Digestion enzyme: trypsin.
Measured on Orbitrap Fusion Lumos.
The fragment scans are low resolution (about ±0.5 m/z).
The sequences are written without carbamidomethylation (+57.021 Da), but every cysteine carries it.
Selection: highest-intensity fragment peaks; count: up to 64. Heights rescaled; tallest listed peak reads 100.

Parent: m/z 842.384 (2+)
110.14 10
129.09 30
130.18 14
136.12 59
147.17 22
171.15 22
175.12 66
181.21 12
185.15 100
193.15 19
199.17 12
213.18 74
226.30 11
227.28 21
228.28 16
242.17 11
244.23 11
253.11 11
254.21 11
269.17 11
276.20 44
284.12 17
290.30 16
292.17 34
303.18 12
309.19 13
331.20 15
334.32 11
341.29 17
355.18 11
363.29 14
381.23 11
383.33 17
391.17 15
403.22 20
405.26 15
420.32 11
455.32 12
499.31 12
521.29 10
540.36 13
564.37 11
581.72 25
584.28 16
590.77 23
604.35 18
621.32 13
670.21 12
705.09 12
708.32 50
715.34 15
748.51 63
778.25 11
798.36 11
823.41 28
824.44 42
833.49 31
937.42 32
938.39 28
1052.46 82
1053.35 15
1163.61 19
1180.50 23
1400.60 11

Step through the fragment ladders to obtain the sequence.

Taking the precursor at m/z 842.384 with its charge of 2+, we get a neutral mass of 1682.753 Da.

Series: y; read from: C-terminus; start: water plus a proton (19.018):
y1 175.12: +156.10 = R
y2 290.30: +115.18 = D
y3 403.22: +112.92 = L/I
y 621.32: +218.10 = possibly A + F, or A + M(+15.99), or M + S
y 708.32: +87.00 = S
y 823.41: +115.09 = D
y 937.42: +114.01 = N
y 1052.46: +115.04 = D
y 1180.50: +128.04 = K/Q
y 1400.60: +220.10 = possibly G + Y
Beyond the last y ion, up to the whole peptide (MH+): 283.16 = possibly P + W

The b series is read from the N-terminus and starts from a proton (1.007):
b2 213.18: +212.17 = possibly D + P, or L/I + V
b3 284.12: +70.94 = A
b4 341.29: +57.17 = G

Between the cleavages of b 341.29 and y 1180.50, by the precursor mass: 162.98 = Y

From these steps alone: [212.17 Da]AGY(K/Q)DNDS[218.10 Da]LDR. L = Leu or Ile.

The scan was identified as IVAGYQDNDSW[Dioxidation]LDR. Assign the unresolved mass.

- IV: calculated 212.152, observed 212.17
- W[Dioxidation]: calculated 218.069, observed 218.10
Whole peptide: calculated 1682.754 Da, measured 1682.753.

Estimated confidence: 90%
Assignments: 136.12 (immonium Y), 175.12 (y1), 185.15 (a2), 213.18 (b2), 284.12 (b3), 290.30 (y2), 341.29 (b4), 403.22 (y3), 590.77 (y9 2+), 604.35 (a6), 621.32 (y4), 708.32 (y5), 823.41 (y6), 833.49 (prec-H2O 2+), 937.42 (y7), 1052.46 (y8), 1053.35 (y8 isotope), 1180.50 (y9), 1400.60 (y11)